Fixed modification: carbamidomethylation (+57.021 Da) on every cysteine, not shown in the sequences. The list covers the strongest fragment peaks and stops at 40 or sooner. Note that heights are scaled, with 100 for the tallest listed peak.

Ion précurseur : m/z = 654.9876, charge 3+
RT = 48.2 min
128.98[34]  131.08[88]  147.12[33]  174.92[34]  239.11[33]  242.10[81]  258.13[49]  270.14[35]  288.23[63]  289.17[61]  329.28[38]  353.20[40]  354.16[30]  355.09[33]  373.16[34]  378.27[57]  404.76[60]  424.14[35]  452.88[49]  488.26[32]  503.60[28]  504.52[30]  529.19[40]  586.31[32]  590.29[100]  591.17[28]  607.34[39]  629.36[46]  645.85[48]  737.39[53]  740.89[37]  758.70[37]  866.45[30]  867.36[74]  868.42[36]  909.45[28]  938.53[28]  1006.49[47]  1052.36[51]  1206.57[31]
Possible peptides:
#1 IQLQHHISPGDFPDCAK (confidence 99%)
Mods: only the fixed ones; Formula: C86H131N25O26S; Bonds covered: 9 of 16; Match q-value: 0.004; Protein match: EH domain-containing protein 2b (ehd2b, Q6P3J7); Position in protein: 340-356; Organism: Danio rerio; Observed mass: 1961.941 Da
Fragment ions: 147.12: y1, 242.10: b2, 378.27: y3, 503.60: y9++, 590.29: y5, 591.17: y5 iso1, 737.39: y6, 740.89: y13++, 909.45: y8, 1006.49: y9, 1206.57: y11

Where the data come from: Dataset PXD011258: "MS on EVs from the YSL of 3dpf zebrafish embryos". The sample was sourced from Danio rerio. Embryos dissociated with collagenase I; exosomes isolated from supernatant by ultracentrifugation; GFP-trap enrichment; nanoLC C18 100 min gradient on Orbitrap Fusion, HCD with ion trap MS2. The protease used was trypsin. These are HCD spectra acquired on LTQ Orbitrap. Fragment m/z values are accurate only to about 0.5.